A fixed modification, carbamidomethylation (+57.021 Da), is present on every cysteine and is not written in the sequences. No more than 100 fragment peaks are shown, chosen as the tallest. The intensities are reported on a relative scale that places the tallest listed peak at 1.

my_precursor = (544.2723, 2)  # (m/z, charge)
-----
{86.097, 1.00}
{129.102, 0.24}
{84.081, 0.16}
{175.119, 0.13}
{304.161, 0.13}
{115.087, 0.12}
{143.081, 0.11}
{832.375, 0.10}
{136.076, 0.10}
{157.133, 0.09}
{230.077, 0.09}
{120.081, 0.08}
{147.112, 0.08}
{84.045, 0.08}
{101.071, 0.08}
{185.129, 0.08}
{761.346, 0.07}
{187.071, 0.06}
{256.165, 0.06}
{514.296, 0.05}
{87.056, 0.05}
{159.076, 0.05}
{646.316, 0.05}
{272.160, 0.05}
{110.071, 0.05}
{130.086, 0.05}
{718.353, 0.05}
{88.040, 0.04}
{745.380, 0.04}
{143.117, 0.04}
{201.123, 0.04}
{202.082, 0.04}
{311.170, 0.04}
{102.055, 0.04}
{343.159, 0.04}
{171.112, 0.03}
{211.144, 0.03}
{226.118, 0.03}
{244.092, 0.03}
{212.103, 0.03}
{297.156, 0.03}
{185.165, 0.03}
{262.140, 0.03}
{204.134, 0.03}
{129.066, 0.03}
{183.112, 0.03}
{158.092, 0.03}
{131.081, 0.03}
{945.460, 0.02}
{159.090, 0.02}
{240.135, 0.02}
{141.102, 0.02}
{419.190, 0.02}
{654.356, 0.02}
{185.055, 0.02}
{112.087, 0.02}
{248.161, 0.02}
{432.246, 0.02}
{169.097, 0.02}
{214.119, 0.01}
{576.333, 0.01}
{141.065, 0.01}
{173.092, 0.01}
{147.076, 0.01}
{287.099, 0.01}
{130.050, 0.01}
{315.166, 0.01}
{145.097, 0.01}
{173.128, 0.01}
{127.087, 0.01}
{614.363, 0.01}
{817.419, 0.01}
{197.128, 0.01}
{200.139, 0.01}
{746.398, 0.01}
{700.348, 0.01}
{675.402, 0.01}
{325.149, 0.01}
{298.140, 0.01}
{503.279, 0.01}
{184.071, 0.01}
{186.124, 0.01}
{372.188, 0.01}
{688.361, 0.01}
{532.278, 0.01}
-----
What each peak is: 175.12 (y1 +R), 304.16 (y2 +E), 419.19 (y3 +D), 532.28 (y4 +I), 646.32 (y5 +N), 761.35 (y6 +D), 832.38 (y7 +A), 945.46 (y8 +L), 143.08 (b2 +AA), 256.17 (b3 +L), 158.09 (y1-NH3), 115.09 (a2), 157.13 (int. AL-CO), 159.08 (int. AD-CO), 185.13 (int. AL), 187.07 (int. AD), 202.08 (int. DN-CO), 230.08 (int. DN), 343.16 (int. DNI), 84.05 (immonium E-H2O), 86.10 (immonium L/I), 87.06 (immonium N), 88.04 (immonium D), 102.06 (immonium E), 112.09 (immonium R-NH3)
First choice: AALADNIDER
ID confidence: high, 99%
Not ruled out: n/a
Chemical formula: C44H74N14O18 | Calculated mass: 1086.5306 Da | Share of listed intensity explained: 56% | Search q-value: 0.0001 | Stretches of unproven order: none

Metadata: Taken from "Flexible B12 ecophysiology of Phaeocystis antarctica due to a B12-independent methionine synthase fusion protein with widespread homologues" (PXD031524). Source organism: Phaeocystis antarctica. Proteins were digested with trypsin. Mass spectrometer: Q Exactive.